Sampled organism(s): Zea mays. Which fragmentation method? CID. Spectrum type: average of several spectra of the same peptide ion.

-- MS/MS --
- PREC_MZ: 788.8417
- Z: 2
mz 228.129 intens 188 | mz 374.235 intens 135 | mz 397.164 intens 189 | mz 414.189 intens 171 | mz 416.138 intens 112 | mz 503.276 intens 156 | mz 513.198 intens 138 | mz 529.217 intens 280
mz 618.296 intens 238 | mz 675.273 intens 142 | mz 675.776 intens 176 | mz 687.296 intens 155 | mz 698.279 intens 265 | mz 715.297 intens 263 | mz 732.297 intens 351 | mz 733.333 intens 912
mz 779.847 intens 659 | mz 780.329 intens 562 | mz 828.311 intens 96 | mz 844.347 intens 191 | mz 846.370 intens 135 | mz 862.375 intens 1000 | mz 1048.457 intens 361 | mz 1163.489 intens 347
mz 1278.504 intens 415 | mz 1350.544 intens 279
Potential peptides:
* LNADDWEN[+0.9840]DENLK	99%
Modified residues: deamidation on N8
Chemical formula: C66H97N17O28
Calculated monoisotopic mass: 1575.6689 Da
Backbone bonds with an ion: 10 of 12
Residues whose order the peaks leave open: N11-K13
Fragment matches: {"228.129": "b2", "374.235": "y3", "397.164": "b4-NH3", "414.189": "b4", "416.138": "internal NADD", "503.276": "y4", "529.217": "b5", "618.296": "y5", "675.273": "y11 2+", "675.776": "y11 2+ 13C", "687.296": "a6", "698.279": "b6-NH3", "715.297": "b6", "732.297": "y12 2+", "733.333": "y6", "779.847": "prec-H2O 2+", "780.329": "prec-NH3 2+", "844.347": "b7", "862.375": "y7", "1048.457": "y8", "1163.489": "y9", "1278.504": "y10"}